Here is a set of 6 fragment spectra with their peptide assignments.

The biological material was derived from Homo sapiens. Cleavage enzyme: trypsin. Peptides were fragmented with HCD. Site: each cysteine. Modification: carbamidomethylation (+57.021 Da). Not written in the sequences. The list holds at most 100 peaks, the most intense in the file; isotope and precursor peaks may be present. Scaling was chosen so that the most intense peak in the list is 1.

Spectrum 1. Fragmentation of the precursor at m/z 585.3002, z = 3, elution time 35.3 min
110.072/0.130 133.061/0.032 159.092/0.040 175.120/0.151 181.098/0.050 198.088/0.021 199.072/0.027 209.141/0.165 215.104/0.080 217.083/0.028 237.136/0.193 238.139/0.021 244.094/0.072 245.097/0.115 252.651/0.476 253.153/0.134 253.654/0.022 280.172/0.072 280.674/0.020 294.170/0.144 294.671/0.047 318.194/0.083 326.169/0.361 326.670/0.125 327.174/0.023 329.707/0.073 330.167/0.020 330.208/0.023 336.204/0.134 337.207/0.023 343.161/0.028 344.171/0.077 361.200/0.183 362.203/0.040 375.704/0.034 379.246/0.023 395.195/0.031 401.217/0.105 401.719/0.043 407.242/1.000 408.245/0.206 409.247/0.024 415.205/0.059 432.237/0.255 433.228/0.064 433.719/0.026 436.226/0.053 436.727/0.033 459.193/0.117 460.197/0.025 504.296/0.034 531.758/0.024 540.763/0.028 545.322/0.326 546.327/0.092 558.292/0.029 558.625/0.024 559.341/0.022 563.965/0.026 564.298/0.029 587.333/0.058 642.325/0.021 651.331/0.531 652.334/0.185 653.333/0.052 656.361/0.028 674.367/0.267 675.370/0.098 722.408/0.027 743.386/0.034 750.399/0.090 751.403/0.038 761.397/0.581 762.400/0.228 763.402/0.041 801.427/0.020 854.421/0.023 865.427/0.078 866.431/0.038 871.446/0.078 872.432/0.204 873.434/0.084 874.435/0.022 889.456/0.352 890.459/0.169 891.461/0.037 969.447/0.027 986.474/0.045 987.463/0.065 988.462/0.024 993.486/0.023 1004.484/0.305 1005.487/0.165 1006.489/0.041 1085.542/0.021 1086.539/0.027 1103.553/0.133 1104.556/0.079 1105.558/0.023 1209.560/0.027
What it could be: {"HVVAPM[Oxidation]VDQSELAWR": 0.99}
Monoisotopic mass: 1752.8617 Da; Explained intensity: 91%; Bonds covered: 13 of 14; From protein: tRNA-dihydrouridine(16/17) synthase [NAD(P)(+)]-like (DUS1L, Q6P1R4)
Assigned peaks: 110.072: imm(H), 159.092: imm(W), 175.120: y1, 199.072: internal SE-H2O, 209.141: a2, 215.104: internal VD, 217.083: internal SE, 237.136: b2, 238.139: b2 isotope, 244.094: internal DQ, 245.097: internal PM[Oxidation], 252.651: b5++, 253.153: b5++ isotope, 253.654: b5++ 2nd isotope, 318.194: b3-H2O, 326.169: b6++, 326.670: b6++ isotope, 327.174: b6++ 2nd isotope, 330.167: internal SEL, 336.204: b3, 337.207: b3 isotope, 343.161: internal VDQ, 344.171: y2-NH3, 361.200: y2, 362.203: y2 isotope, 375.704: b7++, 379.246: a4, 407.242: b4, 408.245: b4 isotope, 409.247: b4 2nd isotope, 415.205: internal VAPM[Oxidation], 432.237: y3, 436.226: y7-H2O++, 436.727: y7-H2O++ isotope, 459.193: internal PM[Oxidation]VD, 460.197: internal PM[Oxidation]VD isotope, 504.296: b5, 531.758: b10-H2O++, 540.763: b10++, 545.322: y4, 546.327: y4 isotope, 563.965: precursor-CH4SO+++, 564.298: precursor-CH4SO+++ isotope, 587.333: b6-CH4SO, 651.331: b6, 652.334: b6 isotope, 653.333: b6 2nd isotope, 656.361: y5-H2O, 674.367: y5, 675.370: y5 isotope, 722.408: a7, 743.386: y6-H2O, 750.399: b7, 751.403: b7 isotope, 761.397: y6, 762.400: y6 isotope, 763.402: y6 2nd isotope, 801.427: b8-CH4SO, 865.427: b8, 866.431: b8 isotope, 871.446: y7-H2O, 872.432: y7-NH3, 873.434: y7-NH3 isotope, 874.435: y7-NH3 2nd isotope, 889.456: y7, 890.459: y7 isotope, 891.461: y7 2nd isotope, 986.474: y8-H2O, 987.463: y8-NH3, 988.462: y8-NH3 isotope, 993.486: b9, 1004.484: y8, 1005.487: y8 isotope, 1006.489: y8 2nd isotope, 1085.542: y9-H2O, 1086.539: y9-H2O isotope, 1103.553: y9, 1104.556: y9 isotope, 1105.558: y9 2nd isotope, 1209.560: b11

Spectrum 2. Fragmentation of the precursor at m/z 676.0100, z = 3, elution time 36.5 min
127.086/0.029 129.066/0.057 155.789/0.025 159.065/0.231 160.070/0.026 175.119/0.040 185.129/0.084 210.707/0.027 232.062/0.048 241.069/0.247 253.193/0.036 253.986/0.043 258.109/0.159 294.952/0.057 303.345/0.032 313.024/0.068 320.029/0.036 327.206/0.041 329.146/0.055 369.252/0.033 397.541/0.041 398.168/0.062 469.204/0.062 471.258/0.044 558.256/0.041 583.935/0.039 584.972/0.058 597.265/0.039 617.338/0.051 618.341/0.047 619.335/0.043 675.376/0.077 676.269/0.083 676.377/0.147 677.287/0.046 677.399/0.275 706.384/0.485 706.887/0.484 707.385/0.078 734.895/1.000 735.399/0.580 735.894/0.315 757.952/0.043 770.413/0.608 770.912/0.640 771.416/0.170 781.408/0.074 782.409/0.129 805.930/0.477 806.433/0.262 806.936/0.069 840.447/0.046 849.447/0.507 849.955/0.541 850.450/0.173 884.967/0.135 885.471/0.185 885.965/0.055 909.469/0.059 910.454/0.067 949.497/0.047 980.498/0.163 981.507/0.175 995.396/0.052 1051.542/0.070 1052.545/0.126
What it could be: {"GAEASAAGPPGPPTRPPGPWR": 0.90}
Monoisotopic mass: 2025.0181 Da; Explained intensity: 71%; Bonds covered: 8 of 20; From protein: Prosaposin receptor GPR37 (GPR37, O15354)
Assigned peaks: 129.066: b2, 175.119: y1, 258.109: b3, 329.146: b4, 398.168: b5-H2O, 469.204: b6-H2O, 558.256: b7, 597.265: b8-H2O, 706.384: y13++, 706.887: y13++ isotope, 707.385: y13++ 2nd isotope, 734.895: y14++, 735.399: y14++ isotope, 735.894: y14++ 2nd isotope, 770.413: y15++, 770.912: y15++ isotope, 771.416: y15++ 2nd isotope, 805.930: y16++, 806.433: y16++ isotope, 806.936: y16++ 2nd isotope, 840.447: y17-H2O++, 849.447: y17++, 849.955: y17++ isotope, 850.450: y17++ 2nd isotope, 884.967: y18++, 885.471: y18++ isotope, 885.965: y18++ 2nd isotope, 949.497: y19++

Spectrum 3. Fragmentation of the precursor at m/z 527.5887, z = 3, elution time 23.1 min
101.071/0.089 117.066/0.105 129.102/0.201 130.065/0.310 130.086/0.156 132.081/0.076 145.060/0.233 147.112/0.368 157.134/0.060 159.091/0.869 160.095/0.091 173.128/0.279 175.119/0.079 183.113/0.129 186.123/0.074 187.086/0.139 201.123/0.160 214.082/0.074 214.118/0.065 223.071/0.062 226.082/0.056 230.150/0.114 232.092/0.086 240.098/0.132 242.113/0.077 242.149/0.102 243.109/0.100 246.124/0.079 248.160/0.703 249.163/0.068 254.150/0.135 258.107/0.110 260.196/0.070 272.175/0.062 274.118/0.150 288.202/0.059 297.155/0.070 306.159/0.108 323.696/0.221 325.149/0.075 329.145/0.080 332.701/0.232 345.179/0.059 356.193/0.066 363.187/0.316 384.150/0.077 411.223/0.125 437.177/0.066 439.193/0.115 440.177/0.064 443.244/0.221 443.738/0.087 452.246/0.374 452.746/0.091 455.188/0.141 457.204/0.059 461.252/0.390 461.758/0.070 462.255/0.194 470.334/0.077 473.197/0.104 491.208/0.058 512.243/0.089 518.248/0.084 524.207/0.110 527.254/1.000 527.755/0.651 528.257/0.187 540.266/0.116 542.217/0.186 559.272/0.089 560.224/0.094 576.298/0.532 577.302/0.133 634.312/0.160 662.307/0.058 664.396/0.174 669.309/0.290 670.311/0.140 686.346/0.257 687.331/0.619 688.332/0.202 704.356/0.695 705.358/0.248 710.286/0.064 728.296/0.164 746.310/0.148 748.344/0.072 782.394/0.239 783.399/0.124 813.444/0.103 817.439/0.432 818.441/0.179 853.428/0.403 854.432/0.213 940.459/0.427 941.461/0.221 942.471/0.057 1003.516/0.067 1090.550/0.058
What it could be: {"SGSSTASWIQNVDTK": 0.99}
Monoisotopic mass: 1579.7478 Da; Explained intensity: 45%; Bonds covered: 10 of 14; From protein: Apolipoprotein B-100 (APOB, P04114)
Assigned peaks: 101.071: imm(Q), 117.066: a2, 129.102: y1-H2O, 130.086: y1-NH3, 145.060: b2, 147.112: y1, 159.091: imm(W), 160.095: imm(W) isotope, 186.123: internal NV-CO, 214.082: b3-H2O, 214.118: internal NV, 230.150: y2-H2O, 232.092: b3, 242.149: internal IQ, 243.109: internal QN, 246.124: internal SW-CO, 248.160: y2, 249.163: y2 isotope, 274.118: internal SW, 329.145: internal NVD, 345.179: y3-H2O, 356.193: internal IQN, 363.187: y3, 457.204: internal QNVD, 473.197: b6-H2O, 491.208: b6, 559.272: y5-NH3, 560.224: b7-H2O, 576.298: y5, 577.302: y5 isotope, 686.346: y6-H2O, 687.331: y6-NH3, 688.332: y6-NH3 isotope, 704.356: y6, 705.358: y6 isotope, 746.310: b8-H2O, 817.439: y7, 818.441: y7 isotope, 1003.516: y8, 1090.550: y9

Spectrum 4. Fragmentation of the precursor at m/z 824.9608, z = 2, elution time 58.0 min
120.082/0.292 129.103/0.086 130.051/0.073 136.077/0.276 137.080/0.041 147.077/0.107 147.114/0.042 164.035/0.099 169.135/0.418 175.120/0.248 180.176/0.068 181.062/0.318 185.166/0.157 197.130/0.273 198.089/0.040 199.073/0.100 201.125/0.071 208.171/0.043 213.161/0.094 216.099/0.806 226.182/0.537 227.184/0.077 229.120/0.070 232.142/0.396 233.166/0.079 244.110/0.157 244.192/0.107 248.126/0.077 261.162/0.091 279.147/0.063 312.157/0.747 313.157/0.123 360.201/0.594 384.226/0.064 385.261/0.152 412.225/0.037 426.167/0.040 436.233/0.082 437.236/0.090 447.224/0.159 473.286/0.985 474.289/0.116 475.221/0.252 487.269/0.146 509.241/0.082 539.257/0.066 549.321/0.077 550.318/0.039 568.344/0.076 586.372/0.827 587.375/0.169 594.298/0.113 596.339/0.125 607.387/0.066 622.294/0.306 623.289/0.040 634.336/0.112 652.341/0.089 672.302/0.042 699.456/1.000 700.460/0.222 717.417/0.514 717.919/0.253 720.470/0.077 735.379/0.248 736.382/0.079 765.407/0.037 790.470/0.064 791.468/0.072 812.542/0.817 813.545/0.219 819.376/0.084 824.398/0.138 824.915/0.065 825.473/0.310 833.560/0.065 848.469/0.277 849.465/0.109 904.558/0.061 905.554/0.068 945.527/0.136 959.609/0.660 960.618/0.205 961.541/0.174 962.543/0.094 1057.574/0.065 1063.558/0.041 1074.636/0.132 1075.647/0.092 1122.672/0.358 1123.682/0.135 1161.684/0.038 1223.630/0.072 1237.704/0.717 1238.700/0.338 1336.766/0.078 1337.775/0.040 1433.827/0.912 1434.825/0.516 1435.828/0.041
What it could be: {"SQPVDYFILILQGR": 0.99}
Monoisotopic mass: 1647.8984 Da; Explained intensity: 72%; Bonds covered: 12 of 13; From protein: Metal transporter CNNM3 (CNNM3, Q8NE01)
Assigned peaks: 120.082: imm(F), 136.077: imm(Y), 137.080: imm(Y) isotope, 169.135: internal PV-CO, 175.120: y1, 197.130: internal PV, 198.089: b2-H2O, 199.073: b2-NH3, 216.099: b2, 232.142: y2, 233.166: internal FI-CO, 261.162: internal FI, 312.157: internal PVD, 313.157: internal PVD isotope, 360.201: y3, 384.226: a4, 412.225: b4, 426.167: internal DYF, 473.286: y4, 474.289: y4 isotope, 475.221: internal PVDY, 509.241: b5-H2O, 539.257: internal DYFI, 586.372: y5, 587.375: y5 isotope, 622.294: internal PVDYF, 672.302: b6-H2O, 699.456: y6, 700.460: y6 isotope, 717.417: y12++, 717.919: y12++ isotope, 735.379: internal PVDYFI, 736.382: internal PVDYFI isotope, 812.542: y7, 813.545: y7 isotope, 819.376: b7-H2O, 959.609: y8, 960.618: y8 isotope, 1063.558: b9, 1122.672: y9, 1123.682: y9 isotope, 1237.704: y10, 1238.700: y10 isotope, 1336.766: y11, 1337.775: y11 isotope, 1433.827: y12, 1434.825: y12 isotope, 1435.828: y12 2nd isotope

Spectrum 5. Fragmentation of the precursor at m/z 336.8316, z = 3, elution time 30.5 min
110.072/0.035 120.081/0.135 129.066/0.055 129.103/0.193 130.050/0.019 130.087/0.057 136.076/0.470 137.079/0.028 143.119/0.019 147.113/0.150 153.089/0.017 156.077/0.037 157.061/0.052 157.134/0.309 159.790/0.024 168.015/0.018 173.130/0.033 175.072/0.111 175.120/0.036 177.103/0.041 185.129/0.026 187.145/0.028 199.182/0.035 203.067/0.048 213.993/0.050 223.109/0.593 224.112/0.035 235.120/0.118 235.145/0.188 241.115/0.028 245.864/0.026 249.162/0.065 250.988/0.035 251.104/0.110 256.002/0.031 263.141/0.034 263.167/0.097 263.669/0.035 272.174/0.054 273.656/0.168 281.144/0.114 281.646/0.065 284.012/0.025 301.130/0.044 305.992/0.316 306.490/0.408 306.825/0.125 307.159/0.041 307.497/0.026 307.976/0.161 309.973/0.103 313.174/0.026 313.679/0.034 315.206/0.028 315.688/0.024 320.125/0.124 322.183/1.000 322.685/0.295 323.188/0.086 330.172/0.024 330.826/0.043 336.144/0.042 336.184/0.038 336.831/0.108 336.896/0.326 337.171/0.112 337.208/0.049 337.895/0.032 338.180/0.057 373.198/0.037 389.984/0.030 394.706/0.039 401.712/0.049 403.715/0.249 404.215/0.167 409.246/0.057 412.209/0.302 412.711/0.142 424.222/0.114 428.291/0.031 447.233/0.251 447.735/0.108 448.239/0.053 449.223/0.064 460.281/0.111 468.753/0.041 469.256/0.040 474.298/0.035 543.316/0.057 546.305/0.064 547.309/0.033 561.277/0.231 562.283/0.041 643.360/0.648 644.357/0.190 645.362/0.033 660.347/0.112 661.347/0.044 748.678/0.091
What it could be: {"N[Deamidated]SYPHYVK": 0.99}
Monoisotopic mass: 1007.4712 Da; Explained intensity: 40%; Bonds covered: 6 of 7; From protein: NADH-ubiquinone oxidoreductase chain 5 (MT-ND5, P03915)
Assigned peaks: 110.072: imm(H), 129.103: y1-H2O, 130.087: y1-NH3, 136.076: imm(Y), 137.079: imm(Y) isotope, 147.113: y1, 175.072: a2, 203.067: b2, 273.656: y4++, 322.183: y5++, 322.685: y5++ isotope, 323.188: y5++ 2nd isotope, 330.826: precursor-H2O+++, 336.831: precursor+++, 403.715: y6++, 404.215: y6++ isotope, 409.246: y3, 447.233: y7++, 447.735: y7++ isotope, 448.239: y7++ 2nd isotope, 546.305: y4, 547.309: y4 isotope, 643.360: y5

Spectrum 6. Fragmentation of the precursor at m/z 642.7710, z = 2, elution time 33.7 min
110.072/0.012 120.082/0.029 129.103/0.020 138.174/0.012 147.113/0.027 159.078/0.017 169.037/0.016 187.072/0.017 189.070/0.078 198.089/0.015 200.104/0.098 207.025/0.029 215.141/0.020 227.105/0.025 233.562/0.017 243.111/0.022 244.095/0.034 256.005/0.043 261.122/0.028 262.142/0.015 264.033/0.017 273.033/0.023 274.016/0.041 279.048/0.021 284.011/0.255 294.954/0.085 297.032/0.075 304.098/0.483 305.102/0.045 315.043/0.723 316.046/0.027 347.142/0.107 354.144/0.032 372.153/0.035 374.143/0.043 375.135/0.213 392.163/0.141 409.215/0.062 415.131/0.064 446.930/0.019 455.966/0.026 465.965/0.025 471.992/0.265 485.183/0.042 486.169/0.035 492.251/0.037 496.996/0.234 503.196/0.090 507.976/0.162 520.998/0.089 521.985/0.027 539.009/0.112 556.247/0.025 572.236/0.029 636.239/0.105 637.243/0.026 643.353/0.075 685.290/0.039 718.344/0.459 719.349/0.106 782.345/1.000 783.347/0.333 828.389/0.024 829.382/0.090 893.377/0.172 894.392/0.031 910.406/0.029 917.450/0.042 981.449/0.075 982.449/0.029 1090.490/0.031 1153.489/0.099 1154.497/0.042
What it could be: {"MGDAQPEM[Oxidation]FDK": 0.99}
Monoisotopic mass: 1283.5162 Da; Explained intensity: 55%; Bonds covered: 10 of 10; From protein: tRNA (cytosine(34)-C(5))-methyltransferase, mitochondrial (NSUN3, Q9H649)
Assigned peaks: 120.082: imm(F), 129.103: y1-H2O, 147.113: y1, 189.070: b2, 244.095: internal GDA, 262.142: y2, 304.098: b3, 305.102: b3 isotope, 347.142: a4, 372.153: internal GDAQ, 374.143: internal PEM[Oxidation], 375.135: b4, 409.215: y3, 485.183: b5-H2O, 486.169: b5-NH3, 492.251: y4-CH4SO, 503.196: b5, 556.247: y4, 636.239: internal PEM[Oxidation]FD, 637.243: internal PEM[Oxidation]FD isotope, 685.290: y5, 718.344: y6-CH4SO, 719.349: y6-CH4SO isotope, 782.345: y6, 783.347: y6 isotope, 893.377: y7-NH3, 910.406: y7, 981.449: y8, 982.449: y8 isotope, 1153.489: y10, 1154.497: y10 isotope